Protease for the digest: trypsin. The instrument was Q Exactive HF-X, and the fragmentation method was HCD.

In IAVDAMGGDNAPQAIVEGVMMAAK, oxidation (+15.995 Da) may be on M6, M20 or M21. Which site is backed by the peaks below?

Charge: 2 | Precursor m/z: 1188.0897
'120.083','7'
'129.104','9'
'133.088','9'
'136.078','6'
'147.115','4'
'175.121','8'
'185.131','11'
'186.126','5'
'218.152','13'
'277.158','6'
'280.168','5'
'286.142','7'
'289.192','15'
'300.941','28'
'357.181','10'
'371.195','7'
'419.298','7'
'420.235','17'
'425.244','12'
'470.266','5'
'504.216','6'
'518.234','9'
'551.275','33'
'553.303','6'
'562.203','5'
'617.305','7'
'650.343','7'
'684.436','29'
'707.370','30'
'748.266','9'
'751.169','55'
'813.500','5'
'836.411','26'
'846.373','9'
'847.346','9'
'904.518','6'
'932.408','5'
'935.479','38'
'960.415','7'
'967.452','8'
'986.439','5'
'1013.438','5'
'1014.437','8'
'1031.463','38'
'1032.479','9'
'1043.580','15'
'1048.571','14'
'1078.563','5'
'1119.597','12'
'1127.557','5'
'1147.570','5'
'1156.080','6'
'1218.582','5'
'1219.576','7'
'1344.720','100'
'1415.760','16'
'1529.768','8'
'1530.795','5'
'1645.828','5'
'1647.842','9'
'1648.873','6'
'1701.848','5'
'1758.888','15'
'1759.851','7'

It is M6, and not M20, that fits y9 at 935.479, b11 at 1031.463 and y13 at 1344.720. y9 at 935.479, b11 at 1031.463 and y13 at 1344.720 can be matched with the modification on M6, but not with it on M21. The modification is on M6: IAVDAM[Oxidation]GGDNAPQAIVEGVMMAAK.

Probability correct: 0.99
Fragment ions: {"1344.720": "y13", "1031.463": "b11", "935.479": "y9", "551.275": "y5", "707.370": "y7", "836.411": "y8", "420.235": "y4", "1415.760": "y14", "289.192": "y3", "1758.888": "y18", "1048.571": "y10", "218.152": "y2", "1119.597": "y11", "185.131": "b2", "357.181": "AVDA internal", "846.373": "b9", "129.104": "y1-18", "1014.437": "b11-17", "617.305": "b6", "960.415": "b10", "650.343": "y6", "286.142": "AVD internal", "553.303": "b6-64", "1701.848": "y17", "1013.438": "b11-18", "470.266": "b5", "147.115": "y1"}